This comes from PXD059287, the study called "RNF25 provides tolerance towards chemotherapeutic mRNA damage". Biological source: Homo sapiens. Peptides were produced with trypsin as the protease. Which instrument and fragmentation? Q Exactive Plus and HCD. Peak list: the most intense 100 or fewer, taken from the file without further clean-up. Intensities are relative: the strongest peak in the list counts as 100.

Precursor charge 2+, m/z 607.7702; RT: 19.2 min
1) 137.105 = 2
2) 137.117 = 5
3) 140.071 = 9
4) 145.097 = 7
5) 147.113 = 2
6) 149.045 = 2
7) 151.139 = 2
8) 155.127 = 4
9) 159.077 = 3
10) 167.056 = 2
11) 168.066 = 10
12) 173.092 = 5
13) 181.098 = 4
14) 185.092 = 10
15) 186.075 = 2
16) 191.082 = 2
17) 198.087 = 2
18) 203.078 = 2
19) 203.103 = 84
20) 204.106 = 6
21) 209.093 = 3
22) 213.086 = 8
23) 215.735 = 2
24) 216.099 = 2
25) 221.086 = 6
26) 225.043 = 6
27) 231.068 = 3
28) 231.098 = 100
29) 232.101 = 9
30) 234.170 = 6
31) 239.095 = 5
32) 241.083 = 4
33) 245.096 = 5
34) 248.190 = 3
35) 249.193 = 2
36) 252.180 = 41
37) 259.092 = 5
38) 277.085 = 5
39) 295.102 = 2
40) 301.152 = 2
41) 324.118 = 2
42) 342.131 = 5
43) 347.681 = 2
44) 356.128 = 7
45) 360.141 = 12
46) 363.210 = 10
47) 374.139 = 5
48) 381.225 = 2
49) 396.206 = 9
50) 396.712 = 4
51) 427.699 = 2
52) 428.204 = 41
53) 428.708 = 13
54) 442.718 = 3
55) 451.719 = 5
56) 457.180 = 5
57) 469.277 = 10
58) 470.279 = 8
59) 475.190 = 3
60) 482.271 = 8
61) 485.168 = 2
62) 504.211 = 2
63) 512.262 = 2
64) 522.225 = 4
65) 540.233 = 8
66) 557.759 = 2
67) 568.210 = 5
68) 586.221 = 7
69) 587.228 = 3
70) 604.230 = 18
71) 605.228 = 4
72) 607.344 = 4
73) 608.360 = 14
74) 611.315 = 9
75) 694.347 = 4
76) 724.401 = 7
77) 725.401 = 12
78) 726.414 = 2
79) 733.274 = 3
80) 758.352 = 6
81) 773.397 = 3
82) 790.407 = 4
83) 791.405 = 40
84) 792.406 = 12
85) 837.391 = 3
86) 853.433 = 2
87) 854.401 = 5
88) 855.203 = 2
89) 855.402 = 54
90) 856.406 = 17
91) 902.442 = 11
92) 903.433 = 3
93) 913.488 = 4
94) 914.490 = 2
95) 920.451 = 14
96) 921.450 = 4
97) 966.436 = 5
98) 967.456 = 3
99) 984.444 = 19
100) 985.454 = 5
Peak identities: 155.127 (y1), 252.180 (y2), 381.225 (y3), 482.271 (y4), 611.315 (y5), 758.352 (y6), 855.402 (y7), 428.204 (y7++), 984.444 (y8), 231.098 (b2), 360.141 (b3), 604.230 (b5), 733.274 (b6), 137.117 (y1-H2O), 234.170 (y2-H2O), 363.210 (y3-H2O), 694.347 (y6-CH4SO), 791.405 (y7-CH4SO), 837.391 (y7-H2O), 396.206 (y7-CH4SO++), 920.451 (y8-CH4SO), 966.436 (y8-H2O), 213.086 (b2-H2O), 342.131 (b3-H2O), 540.233 (b5-CH4SO), 586.221 (b5-H2O), 203.103 (a2), 241.083 (internal EE-H2O), 245.096 (internal PM[Oxidation]), 259.092 (internal EE), 277.085 (internal M[Oxidation]E), 356.128 (internal EPM[Oxidation]-H2O), 374.139 (internal EPM[Oxidation]), 475.190 (internal PM[Oxidation]ET), 204.106 (a2 isotope), 232.101 (b2 isotope), 396.712 (y7-CH4SO++ isotope), 428.708 (y7++ isotope), 587.228 (b5-H2O isotope), 605.228 (b5 isotope), 792.406 (y7-CH4SO isotope), 856.406 (y7 isotope), 921.450 (y8-CH4SO isotope), 985.454 (y8 isotope)
Top hit: TEEPM[Oxidation]ETEPK[Label:13C(6)15N(2)]
ID confidence: 99%
Modifications: oxidation on M5 and a heavy SILAC label on K10
Theoretical neutral mass: 1213.5264 Da
Precursor mass error: -0.4 ppm
Bonds covered: 8 of 9
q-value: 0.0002
Protein: Chromodomain-helicase-DNA-binding protein 4 (CHD4, Q14839)
Protein's organism: Homo sapiens
Neutral mass: 1213.526 Da
Order not shown by the fragments: T1-E2